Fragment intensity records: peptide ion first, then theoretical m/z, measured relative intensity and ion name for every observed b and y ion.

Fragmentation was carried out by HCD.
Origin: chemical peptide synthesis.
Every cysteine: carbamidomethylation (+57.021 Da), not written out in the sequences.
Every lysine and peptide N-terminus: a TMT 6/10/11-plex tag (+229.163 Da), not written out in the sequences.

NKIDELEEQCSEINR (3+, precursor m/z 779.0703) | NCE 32
[1634.7327, 3] y13
[1521.6486, 5] y12
[1429.7938, 2] b8
[1406.6216, 24] y11
[1300.7513, 2] b7
[1277.5791, 9] y10
[1171.7087, 2] b6
[1164.4950, 13] y9
[1081.0460, 20] b14^2+
[1058.6246, 3] b5
[1035.4524, 17] y8
[1024.0245, 4] b13^2+
[996.4989, 6] y14^2+
[967.4825, 23] b12^2+
[929.5820, 4] b4
[906.4098, 15] y7
[902.9612, 5] b11^2+
[859.4452, 9] b10^2+
[715.4006, 34] b8^2+
[650.8793, 37] b7^2+
[618.3206, 11] y5
[586.3580, 27] b6^2+
[531.2885, 4] y4
[529.8160, 37] b5^2+
[465.2946, 100] b4^2+
[453.7085, 1] y7^2+
[407.7812, 10] b3^2+
[402.2459, 13] y3
[351.2392, 8] b2^2+
[344.2131, 5] b1
[289.1619, 4] y2
[175.1190, 14] y1

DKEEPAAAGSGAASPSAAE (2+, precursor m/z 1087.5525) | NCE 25
[1700.8855, 8] b14
[1613.8535, 5] b13
[1542.8164, 3] b12
[1414.7578, 4] b10
[1327.7258, 3] b9
[1270.7043, 6] b8
[1214.5648, 4] y15
[1199.6672, 6] b7
[1128.6301, 3] b6
[1046.4749, 3] y13
[1014.0259, 41] b18^2+
[978.5074, 31] b17^2+
[975.4378, 3] y12
[960.5402, 12] b4
[942.9888, 14] b16^2+
[904.4007, 6] y11
[850.9464, 71] b14^2+
[831.4976, 3] b3
[807.4304, 34] b13^2+
[771.9119, 13] b12^2+
[736.3933, 3] b11^2+
[632.2886, 4] y7
[561.2515, 25] y6
[474.2195, 100] y5
[345.1971, 5] b1

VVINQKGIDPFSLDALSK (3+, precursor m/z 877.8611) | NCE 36
[1425.8829, 1] b9
[1321.7201, 2] y10
[1206.6931, 19] y9
[1152.1724, 2] y17^2+
[1109.6404, 2] y8
[1102.6382, 1] y16^2+
[1046.0962, 2] y15^2+
[1028.5958, 2] b15^2+
[993.0772, 6] b14^2+
[962.5720, 5] y7
[879.0217, 2] b12^2+
[875.5400, 4] y6
[835.5057, 3] b11^2+
[783.4926, 3] b5
[762.4559, 10] y5
[761.9715, 1] b10^2+
[713.4451, 100] b9^2+
[655.9316, 9] b8^2+
[655.4340, 6] b4
[647.4290, 23] y4
[599.3896, 10] b7^2+
[576.3918, 9] y3
[570.8789, 8] b6^2+
[541.3911, 7] b3
[463.3078, 18] y2
[428.3070, 15] b2
[376.2757, 10] y1
[329.2386, 20] b1

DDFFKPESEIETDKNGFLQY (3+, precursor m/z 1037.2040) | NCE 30
[1998.9857, 4] y15
[1772.8904, 4] y13
[1556.8158, 5] y11
[1443.7317, 9] y10
[1400.7361, 9] b18^2+
[1383.2074, 5] y19^2+
[1344.1940, 16] b17^2+
[1337.7142, 4] b7
[1325.6938, 18] y18^2+
[1314.6891, 9] y9
[1270.6598, 4] b16^2+
[1252.1597, 5] y17^2+
[1242.1490, 4] b15^2+
[1213.6415, 5] y8
[1185.1276, 9] b14^2+
[1178.6255, 7] y16^2+
[1111.6188, 20] b5
[1098.6145, 37] y7
[1006.4987, 100] b13^2+
[999.9965, 5] y15^2+
[948.9852, 12] b12^2+
[898.4614, 48] b11^2+
[833.9401, 43] b10^2+
[777.3980, 73] b9^2+
[754.3609, 11] b4
[741.3566, 4] y6
[712.8768, 11] b8^2+
[669.3607, 63] b7^2+
[607.2925, 9] b3
[604.8394, 5] b6^2+
[556.3130, 98] b5^2+
[460.2241, 66] b2
[423.2238, 5] y3
[345.1971, 32] b1
[310.1397, 16] y2
[182.0812, 4] y1

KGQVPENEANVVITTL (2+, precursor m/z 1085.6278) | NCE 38
[1525.8375, 2] b10
[1340.7574, 2] b8
[1211.7148, 1] b7
[1097.6719, 2] b6
[871.5765, 21] b4
[862.4908, 6] b12^2+
[812.9566, 27] b11^2+
[772.5081, 15] b3
[763.4224, 100] b10^2+
[706.4009, 40] b9^2+
[670.8824, 36] b8^2+
[644.4496, 2] b2
[587.4281, 5] b1
[334.1973, 1] y3
[233.1496, 4] y2

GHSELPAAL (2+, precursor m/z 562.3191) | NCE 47
[850.4620, 1] b6
[753.4092, 22] b5
[640.3252, 100] b4
[511.2826, 46] b3
[425.7346, 3] b6^2+
[424.2506, 76] b2
[377.2083, 26] b5^2+
[371.2289, 7] y4
[320.6662, 91] b4^2+
[287.1917, 28] b1
[274.1761, 3] y3
[203.1390, 15] y2
[132.1019, 22] y1

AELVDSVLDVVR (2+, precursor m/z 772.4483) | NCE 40
[1270.7092, 4] b10
[1243.6892, 9] y11
[1171.6407, 35] b9
[1114.6466, 18] y10
[1056.6139, 5] b8
[1001.5626, 13] y9
[943.5298, 24] b7
[902.4942, 18] y8
[844.4614, 35] b6
[787.4672, 79] y7
[757.4293, 60] b5
[700.4352, 5] y6
[642.4024, 25] b4
[601.3668, 7] y5
[543.3340, 48] b3
[488.2827, 10] y4
[430.2499, 57] b2
[373.2558, 100] y3
[301.2073, 23] b1
[274.1874, 10] y2
[175.1190, 60] y1